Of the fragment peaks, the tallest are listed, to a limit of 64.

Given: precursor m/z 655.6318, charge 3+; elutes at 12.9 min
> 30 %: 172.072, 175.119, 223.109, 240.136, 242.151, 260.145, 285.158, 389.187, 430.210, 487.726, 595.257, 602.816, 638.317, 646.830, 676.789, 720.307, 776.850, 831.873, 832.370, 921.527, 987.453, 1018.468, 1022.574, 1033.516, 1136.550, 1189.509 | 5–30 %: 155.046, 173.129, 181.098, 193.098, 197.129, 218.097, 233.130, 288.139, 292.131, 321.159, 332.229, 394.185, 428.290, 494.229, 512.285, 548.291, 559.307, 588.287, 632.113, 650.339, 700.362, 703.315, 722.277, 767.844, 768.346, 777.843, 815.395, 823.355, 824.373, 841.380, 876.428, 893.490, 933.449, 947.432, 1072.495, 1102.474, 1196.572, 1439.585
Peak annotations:
332.229: y3
700.362: y6
815.395: y7
987.453: y9
494.229: y9++
1102.474: y10
1189.509: y11
595.257: y11++
676.789: y12++
720.307: y13++
776.850: y14++
172.072: b2
285.158: b3
1439.585: b13
767.844: y14-H2O++
768.346: y14-NH3++
831.873: y15-H2O++
832.370: y15-NH3++
155.046: b2-NH3
1018.468: b10-NH3
Rank 1: GNIQLSYSDGDDC[Propionamide]GHGKK, probability 0.55

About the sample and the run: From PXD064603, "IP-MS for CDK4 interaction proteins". The material is from Homo sapiens. Flag immunoprecipitation-mass spectrometry was used to find proteins that interact with CDK4, seeking deubiquitinases that control CDK4 stability. HEK-293T cells were transfected with Flag-tagged CDK4 or an empty Flag vector and the anti-Flag pull-downs were compared. Sample details: strain: HEK-293T; material: cells; genotype: Flag empty vector; treatment: anti-Flag immunoprecipitation; time: 48 h after transfection; extract: Flag M2-agarose pull-down, SDS-PAGE. The sample was digested using trypsin. Fragmentation was carried out by HCD, with Orbitrap Fusion Lumos as the instrument.